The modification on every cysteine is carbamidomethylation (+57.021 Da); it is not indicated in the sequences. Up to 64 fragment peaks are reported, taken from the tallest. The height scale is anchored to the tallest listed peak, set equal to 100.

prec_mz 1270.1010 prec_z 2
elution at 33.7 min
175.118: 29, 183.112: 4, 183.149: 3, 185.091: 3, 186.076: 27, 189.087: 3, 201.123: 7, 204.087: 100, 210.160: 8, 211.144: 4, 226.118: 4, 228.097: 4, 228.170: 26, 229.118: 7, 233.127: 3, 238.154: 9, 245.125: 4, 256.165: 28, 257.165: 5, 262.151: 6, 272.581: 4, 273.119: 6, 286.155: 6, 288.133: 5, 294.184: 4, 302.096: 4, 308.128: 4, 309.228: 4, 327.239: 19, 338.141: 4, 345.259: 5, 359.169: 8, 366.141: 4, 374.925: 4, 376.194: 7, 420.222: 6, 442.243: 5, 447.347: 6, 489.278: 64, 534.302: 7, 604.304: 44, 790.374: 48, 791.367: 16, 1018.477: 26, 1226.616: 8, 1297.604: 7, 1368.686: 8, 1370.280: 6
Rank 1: VKVWTSGQVEEYDLDADDINSR
Estimated probability: 90%
Competing matches: none found
Modified residues: none
Chemical formula: C109H167N29O41
Error: +0.0 ppm
Share of listed intensity explained: 54%
Backbone bonds with an ion: 9 of 21
Stretches of unproven order: V1-K2, W4-D13, L14-D15, A16-D17
Assigned peaks: 175.118 (y1); 189.087 (internal-TS); 201.123 (internal-VE-28); 210.160 (b2-18); 211.144 (b2-17); 228.170 (b2); 229.118 (internal-VE); 245.125 (y2-17); 262.151 (y2); 273.119 (internal-SGQ); 286.155 (internal-VW); 288.133 (internal-WT); 302.096 (internal-DAD); 309.228 (b3-18); 327.239 (b3); 359.169 (y3-17); 376.194 (y3); 489.278 (y4); 604.304 (y5); 790.374 (y7); 1018.477 (y9)

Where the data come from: Derived from Homo sapiens. The study asks whether protein cargo in exosomes stays ubiquitylated, by profiling the proteome and ubiquitylation sites of human urinary exosomes. Exosome proteins were fractionated and analysed as a total proteome. Ubiquitin-remnant peptides were enriched by immunoprecipitation to map ubiquitylation sites and linkage types. Conditions of this sample: material: urinary exosomes. Proteins were digested with trypsin. Fragmentation technique: HCD.